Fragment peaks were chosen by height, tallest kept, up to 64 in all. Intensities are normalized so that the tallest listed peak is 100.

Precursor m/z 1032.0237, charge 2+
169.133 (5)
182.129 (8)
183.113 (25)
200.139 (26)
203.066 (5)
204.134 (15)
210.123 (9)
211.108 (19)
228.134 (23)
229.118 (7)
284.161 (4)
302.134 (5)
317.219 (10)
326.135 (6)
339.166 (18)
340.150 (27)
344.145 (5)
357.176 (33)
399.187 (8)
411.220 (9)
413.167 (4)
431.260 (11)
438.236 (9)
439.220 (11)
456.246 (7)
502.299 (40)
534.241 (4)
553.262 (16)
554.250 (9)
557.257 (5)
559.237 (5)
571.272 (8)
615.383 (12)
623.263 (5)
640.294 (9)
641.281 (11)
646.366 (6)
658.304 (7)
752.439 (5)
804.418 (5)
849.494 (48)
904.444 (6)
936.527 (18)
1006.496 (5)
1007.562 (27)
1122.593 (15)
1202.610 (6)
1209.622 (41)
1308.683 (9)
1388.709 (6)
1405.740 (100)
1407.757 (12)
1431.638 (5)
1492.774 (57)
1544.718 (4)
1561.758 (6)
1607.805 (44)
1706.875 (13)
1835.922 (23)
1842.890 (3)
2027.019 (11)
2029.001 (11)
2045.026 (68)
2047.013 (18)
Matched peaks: {"204.134": "y2", "317.219": "y3", "431.260": "y4", "502.299": "y5", "615.383": "y6", "752.439": "y7", "849.494": "y8", "936.527": "y9", "1007.562": "y10", "1122.593": "y11", "1209.622": "y12", "1308.683": "y13", "1405.740": "y14", "1492.774": "y15", "1607.805": "y16", "1706.875": "y17", "1835.922": "y18", "228.134": "b2", "357.176": "b3", "456.246": "b4", "571.272": "b5", "658.304": "b6", "1561.758": "b15", "1388.709": "y14-NH3", "210.123": "b2-H2O", "211.108": "b2-NH3", "339.166": "b3-H2O", "340.150": "b3-NH3", "438.236": "b4-H2O", "439.220": "b4-NH3", "553.262": "b5-H2O", "554.250": "b5-NH3", "640.294": "b6-H2O", "641.281": "b6-NH3", "1431.638": "b14-NH3", "1544.718": "b15-NH3", "1842.890": "b18-NH3", "200.139": "a2", "203.066": "int(DS)", "229.118": "int(VE)", "284.161": "int(SPV)", "302.134": "int(VDS)", "326.135": "int(EVD-H2O)", "344.145": "int(EVD)", "399.187": "int(VDSP)", "557.257": "int(PVSDAS)", "646.366": "int(PHIANI)"}
Proposed peptide: QVEVDSPVSDASPHIANIGK 99%
PTMs: none
Precursor error: -0.1 ppm
Bond coverage: 17 of 19
Neutral mass: 2062.033 Da
Residues the ladder does not order: Q1-V2, G19-K20

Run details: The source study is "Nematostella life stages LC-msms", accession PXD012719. This one is from Nematostella vectensis. The proteins underwent trypsin digestion. The experiment used Q Exactive as its mass spectrometer. The software merged each recognised isotope cluster into one peak at charge 1.